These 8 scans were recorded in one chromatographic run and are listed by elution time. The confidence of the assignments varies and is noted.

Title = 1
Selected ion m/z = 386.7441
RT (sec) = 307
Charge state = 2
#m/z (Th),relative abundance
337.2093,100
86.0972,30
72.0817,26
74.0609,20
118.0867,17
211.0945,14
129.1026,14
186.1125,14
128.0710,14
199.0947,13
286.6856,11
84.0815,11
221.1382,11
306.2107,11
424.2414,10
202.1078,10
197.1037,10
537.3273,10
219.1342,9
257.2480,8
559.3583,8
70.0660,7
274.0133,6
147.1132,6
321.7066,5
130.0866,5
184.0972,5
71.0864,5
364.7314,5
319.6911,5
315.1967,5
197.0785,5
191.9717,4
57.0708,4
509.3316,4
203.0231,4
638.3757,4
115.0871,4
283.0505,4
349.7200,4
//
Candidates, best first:
#1 GRARLTV | 75%
Annotation: {"imm. L/I": 86.0972, "imm. V": 72.0817, "imm. T": 74.0609, "y_1": 118.0867, "b_4++": 221.1382, "b_4-NH3": 424.2414, "b_2-NH3": 197.1037, "b_5-NH3": 537.3273, "y_2": 219.1342, "y_5": 559.3583, "b_6-NH3++": 319.6911, "b_6-NH3": 638.3757, "y_6-NH3++": 349.7200}

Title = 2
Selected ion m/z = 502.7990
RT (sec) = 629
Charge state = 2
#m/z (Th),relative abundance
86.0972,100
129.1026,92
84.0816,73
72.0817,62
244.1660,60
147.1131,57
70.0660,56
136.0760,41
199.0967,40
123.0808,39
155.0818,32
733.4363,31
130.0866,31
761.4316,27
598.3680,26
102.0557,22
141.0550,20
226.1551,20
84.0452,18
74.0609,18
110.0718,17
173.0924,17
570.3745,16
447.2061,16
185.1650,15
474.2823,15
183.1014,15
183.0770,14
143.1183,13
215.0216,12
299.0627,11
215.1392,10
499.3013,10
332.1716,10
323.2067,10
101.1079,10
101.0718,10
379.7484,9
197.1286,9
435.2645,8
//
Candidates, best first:
#1 RTLAGVYPK | 80%
Annotation: {"imm. L/I": 86.0972, "y_1-H2O": 129.1026, "imm. K-NH3": 84.0816, "imm. V": 72.0817, "y_2": 244.1660, "y_1": 147.1131, "imm. P": 70.0660, "imm. Y": 136.0760, "a_7": 733.4363, "y_1-NH3": 130.0866, "b_7": 761.4316, "b_6": 598.3680, "y_2-H2O": 226.1551, "imm. T": 74.0609, "a_6": 570.3745, "TL internal": 215.1392, "b_5": 499.3013, "imm. K": 101.1079, "TL-H2O internal": 197.1286}

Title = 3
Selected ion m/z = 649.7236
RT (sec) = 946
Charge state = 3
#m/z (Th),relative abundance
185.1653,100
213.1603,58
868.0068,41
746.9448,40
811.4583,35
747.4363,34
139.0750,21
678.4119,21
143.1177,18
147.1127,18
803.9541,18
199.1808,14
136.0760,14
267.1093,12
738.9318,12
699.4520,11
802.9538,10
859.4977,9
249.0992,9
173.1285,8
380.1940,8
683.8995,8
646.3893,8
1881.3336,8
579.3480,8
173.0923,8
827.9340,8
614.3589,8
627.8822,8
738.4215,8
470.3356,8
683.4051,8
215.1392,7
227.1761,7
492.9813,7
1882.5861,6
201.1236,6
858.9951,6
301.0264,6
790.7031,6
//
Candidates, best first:
#1 VIIEHTGQTLRPRVSIK | 90%
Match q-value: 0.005
Protein match: DNA-directed RNA polymerase subunit beta' (rpoC, A0A0K2G9J9)
Protein's organism: Nitrospira moscoviensis
Annotation: {"a_2": 185.1653, "b_2": 213.1603, "y_15++": 868.0068, "y_13++": 746.9448, "y_14++": 811.4583, "y_12++": 678.4119, "y_1": 147.1127, "II-CO internal": 199.1808, "EH internal": 267.1093, "y_6": 699.4520, "y_14-NH3++": 802.9538, "y_15-NH3++": 859.4977, "EH-H2O internal": 249.0992, "SI-CO internal": 173.1285, "IEH internal": 380.1940, "y_11++": 627.8822, "y_13-NH3++": 738.4215, "y_4-NH3++": 215.1392, "II internal": 227.1761, "SI internal": 201.1236, "y_15-H2O++": 858.9951}

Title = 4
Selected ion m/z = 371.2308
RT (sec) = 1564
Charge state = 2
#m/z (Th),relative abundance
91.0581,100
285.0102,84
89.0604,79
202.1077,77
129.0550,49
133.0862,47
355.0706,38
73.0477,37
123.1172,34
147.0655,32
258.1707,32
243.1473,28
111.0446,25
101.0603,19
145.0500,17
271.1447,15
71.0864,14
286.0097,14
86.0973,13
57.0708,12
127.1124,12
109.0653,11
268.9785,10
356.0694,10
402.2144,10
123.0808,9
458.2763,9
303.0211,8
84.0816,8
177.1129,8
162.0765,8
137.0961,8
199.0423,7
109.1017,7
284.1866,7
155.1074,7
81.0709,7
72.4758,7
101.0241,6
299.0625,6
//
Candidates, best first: unassigned

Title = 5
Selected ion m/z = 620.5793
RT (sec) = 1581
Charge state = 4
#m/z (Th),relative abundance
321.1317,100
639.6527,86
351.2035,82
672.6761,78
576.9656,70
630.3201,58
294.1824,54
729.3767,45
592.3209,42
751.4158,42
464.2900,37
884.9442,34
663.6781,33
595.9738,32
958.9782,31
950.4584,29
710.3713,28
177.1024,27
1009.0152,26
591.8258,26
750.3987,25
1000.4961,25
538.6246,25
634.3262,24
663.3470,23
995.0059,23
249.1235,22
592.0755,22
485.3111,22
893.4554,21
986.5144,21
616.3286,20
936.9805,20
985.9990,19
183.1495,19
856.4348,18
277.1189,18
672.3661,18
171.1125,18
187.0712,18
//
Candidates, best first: unassigned

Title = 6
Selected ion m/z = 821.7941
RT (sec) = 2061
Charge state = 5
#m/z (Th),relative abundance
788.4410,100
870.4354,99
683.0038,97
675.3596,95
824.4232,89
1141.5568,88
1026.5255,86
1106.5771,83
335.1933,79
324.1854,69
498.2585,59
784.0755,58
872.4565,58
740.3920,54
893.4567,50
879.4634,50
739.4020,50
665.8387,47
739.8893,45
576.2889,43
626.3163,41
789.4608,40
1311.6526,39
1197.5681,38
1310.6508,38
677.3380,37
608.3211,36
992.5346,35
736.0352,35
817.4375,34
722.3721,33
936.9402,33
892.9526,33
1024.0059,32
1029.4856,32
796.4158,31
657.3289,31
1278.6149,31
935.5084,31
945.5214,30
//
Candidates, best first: none found

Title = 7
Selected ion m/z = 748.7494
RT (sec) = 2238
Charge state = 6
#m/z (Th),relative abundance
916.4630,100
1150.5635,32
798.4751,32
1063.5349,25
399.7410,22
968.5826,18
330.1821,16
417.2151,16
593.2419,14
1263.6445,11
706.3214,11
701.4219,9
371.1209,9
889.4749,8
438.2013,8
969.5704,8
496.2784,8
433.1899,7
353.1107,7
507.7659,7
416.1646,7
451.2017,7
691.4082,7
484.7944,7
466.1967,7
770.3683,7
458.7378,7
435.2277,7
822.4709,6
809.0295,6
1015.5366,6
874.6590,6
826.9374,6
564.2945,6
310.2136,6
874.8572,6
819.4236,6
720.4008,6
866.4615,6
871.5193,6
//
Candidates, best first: unassigned

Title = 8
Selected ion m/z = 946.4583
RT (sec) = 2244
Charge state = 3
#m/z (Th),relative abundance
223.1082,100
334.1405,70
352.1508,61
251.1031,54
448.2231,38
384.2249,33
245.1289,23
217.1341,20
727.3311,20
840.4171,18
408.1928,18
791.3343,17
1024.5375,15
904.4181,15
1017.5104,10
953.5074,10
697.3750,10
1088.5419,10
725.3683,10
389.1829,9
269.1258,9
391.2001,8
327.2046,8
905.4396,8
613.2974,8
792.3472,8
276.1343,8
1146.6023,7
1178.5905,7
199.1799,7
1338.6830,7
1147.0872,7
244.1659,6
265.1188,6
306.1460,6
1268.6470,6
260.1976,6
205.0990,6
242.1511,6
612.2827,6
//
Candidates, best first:
#1 SYTMPFYFGLKEDGIALINNDGPM[Oxidation]K | 90%
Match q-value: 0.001
Protein match: 2-oxoglutarate:ferredoxin oxidoreductase, gamma subunit (forC, A0A0K2G856)
Protein's organism: Nitrospira moscoviensis
Annotation: {"a_2": 223.1082, "b_3-H2O": 334.1405, "b_3": 352.1508, "b_2": 251.1031, "y_4": 448.2231, "y_4-CH4SO": 384.2249, "PF internal": 245.1289, "PF-CO internal": 217.1341, "y_8-CH4SO": 840.4171, "PFY internal": 408.1928, "y_7": 791.3343, "y_10-CH4SO": 1024.5375, "y_8": 904.4181, "y_9": 1017.5104, "y_9-CH4SO": 953.5074, "y_10": 1088.5419, "PFYFGL internal": 725.3683, "y_3": 391.2001, "y_3-CH4SO": 327.2046, "y_6-CH4SO": 613.2974, "YT internal": 265.1188, "FG internal": 205.0990, "GIA internal": 242.1511, "PFYFG internal": 612.2827}

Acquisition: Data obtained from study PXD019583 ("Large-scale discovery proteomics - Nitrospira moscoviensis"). Sampled organism(s): Nitrospira moscoviensis. The sample: strain: M-1; genome: NZ_CP011801.1; material: cells; medium: NOB mineral salts medium with nitrite; setting: membrane bioreactor, steady state; extract: membrane protein fraction (DDM solubilised). Digestion was done with trypsin. The measurements were made on Q Exactive.